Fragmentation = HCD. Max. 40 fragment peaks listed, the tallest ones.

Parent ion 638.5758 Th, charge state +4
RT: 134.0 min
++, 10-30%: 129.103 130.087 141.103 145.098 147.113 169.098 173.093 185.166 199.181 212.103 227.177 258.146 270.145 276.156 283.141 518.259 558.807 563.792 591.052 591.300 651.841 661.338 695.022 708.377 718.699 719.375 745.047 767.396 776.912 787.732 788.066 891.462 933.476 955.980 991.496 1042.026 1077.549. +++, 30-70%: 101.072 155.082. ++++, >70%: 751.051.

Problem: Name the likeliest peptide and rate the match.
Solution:
1. ATQPATAETQHIADQVRSQLEEK [0.99]

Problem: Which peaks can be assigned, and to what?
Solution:
101.072 imm(Q)
129.103 y1-H2O
130.087 y1-NH3
141.103 int PA-CO
145.098 a2
147.113 y1
155.082 b2-H2O
169.098 int PA
173.093 b2
258.146 y2-H2O
270.145 int PAT
276.156 y2
283.141 b3-H2O
558.807 y9^2+
651.841 y11^2+
661.338 y17^3+
695.022 y18^3+
708.377 y12^2+
718.699 y19^3+
751.051 y20^3+
776.912 y13^2+
891.462 y15^2+
955.980 y16^2+
991.496 y17^2+
1042.026 y18^2+
1077.549 y19^2+